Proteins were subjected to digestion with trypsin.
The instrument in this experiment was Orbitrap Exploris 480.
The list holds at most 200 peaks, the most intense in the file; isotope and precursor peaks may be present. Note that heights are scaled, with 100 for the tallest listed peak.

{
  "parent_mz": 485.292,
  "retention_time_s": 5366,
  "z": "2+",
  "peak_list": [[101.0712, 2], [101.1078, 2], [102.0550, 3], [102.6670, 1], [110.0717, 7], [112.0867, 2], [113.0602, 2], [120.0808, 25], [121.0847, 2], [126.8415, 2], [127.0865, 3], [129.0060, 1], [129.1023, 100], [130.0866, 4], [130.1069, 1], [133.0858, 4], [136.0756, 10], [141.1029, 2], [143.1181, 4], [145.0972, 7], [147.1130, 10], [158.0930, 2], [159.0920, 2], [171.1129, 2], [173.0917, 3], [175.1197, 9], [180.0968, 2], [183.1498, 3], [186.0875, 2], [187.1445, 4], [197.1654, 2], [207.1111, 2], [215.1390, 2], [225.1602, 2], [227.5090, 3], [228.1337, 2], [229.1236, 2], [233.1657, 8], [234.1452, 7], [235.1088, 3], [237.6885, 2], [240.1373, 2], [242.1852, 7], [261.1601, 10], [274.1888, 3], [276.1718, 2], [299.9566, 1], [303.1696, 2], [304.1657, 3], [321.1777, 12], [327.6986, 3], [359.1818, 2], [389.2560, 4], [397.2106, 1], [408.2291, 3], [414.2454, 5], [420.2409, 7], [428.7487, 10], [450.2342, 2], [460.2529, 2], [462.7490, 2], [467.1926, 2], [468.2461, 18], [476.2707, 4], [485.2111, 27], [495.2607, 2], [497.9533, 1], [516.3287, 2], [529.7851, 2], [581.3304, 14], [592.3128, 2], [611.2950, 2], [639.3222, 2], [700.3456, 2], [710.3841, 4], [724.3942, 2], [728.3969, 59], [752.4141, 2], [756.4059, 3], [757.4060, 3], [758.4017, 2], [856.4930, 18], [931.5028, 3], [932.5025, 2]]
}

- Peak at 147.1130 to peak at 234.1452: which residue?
  Between the peaks lies a gap of 87.0322, matching serine (S), for which the residue mass is 87.0320.

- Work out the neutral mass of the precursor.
  It comes to 968.569 Da, via (m/z − 1.00728) × 2.

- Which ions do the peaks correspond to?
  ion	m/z
y1-H2O	129.1023
y6	728.3969
Imm-F	120.0808
y7	856.4930
y4	468.2461
y5	581.3304
y3	321.1777
FI internal	261.1601
y1	147.1130
y7²⁺	428.7487
FI-CO internal	233.1657
b2	242.1852
y7-NH3²⁺	420.2409
y2	234.1452
y1-NH3	130.0866
y6-H2O	710.3841
b3	389.2560
FIF internal	408.2291
FS internal	235.1088
b2-NH3	225.1602
KF internal	276.1718
y4-H2O	450.2342
Imm-F iso1	121.0847
y3-H2O	303.1696
Imm-K	101.1078
FIFS internal	495.2607
FS-CO internal	207.1111
y1-H2O iso1	130.1069

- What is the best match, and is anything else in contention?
  1. IKFIFSSK (near certain)

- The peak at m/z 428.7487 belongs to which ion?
  The peak at m/z 428.7487 belongs to y7²⁺, i.e. the last 7 residues (KFIFSSK), charge 2+.

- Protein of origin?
  MIOREX complex component 9 (MRX9, Q07349), residues 106 to 113.